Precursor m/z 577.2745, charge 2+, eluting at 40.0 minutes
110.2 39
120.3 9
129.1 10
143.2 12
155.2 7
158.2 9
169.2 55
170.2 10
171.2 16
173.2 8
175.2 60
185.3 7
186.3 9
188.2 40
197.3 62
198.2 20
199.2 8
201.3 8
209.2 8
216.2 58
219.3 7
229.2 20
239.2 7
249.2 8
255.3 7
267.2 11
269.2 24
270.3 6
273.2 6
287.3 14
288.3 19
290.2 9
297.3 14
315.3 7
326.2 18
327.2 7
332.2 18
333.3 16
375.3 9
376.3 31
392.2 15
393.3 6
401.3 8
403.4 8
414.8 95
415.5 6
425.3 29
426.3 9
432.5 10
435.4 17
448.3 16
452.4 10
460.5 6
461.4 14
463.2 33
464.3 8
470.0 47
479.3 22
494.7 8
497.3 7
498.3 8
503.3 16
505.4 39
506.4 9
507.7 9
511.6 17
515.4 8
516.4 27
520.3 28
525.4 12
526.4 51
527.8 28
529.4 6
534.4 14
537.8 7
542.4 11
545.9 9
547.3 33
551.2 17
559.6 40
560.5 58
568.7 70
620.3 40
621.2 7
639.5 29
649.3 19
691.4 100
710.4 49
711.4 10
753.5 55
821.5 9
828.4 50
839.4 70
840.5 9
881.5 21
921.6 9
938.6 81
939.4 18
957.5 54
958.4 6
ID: [Delta:H(2)C(2)]-VAEHADIC[Carbamidomethyl]GR
ID confidence: 70%
Also possible: other (30%)
Ion assignments:
- imm(H), 110.2
- y1-17, 158.2
- a2, 169.2
- y1, 175.2
- b2, 197.3
- b3, 326.2
- y3, 392.2
- y7(2+), 414.8
- a4, 435.4
- b4, 463.2
- b4 isotope, 464.3
- y8(2+), 479.3
- y4, 505.4
- y4 isotope, 506.4
- b5, 534.4
- precursor-18(2+), 568.7
- y5, 620.3
- y5 isotope, 621.2
- b6, 649.3
- y6, 691.4
- y7, 828.4
- y8, 957.5
- y8 isotope, 958.4

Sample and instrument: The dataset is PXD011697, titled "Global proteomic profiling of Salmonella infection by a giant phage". Conditions of this sample: organism: Salmonella enterica serovar Typhimurium; material: cells; medium: M9CA medium with glucose. The proteins had been digested by trypsin. Spectra were acquired on Orbitrap Fusion Lumos. Low-resolution MS/MS; allow 0.5 m/z on fragment masses.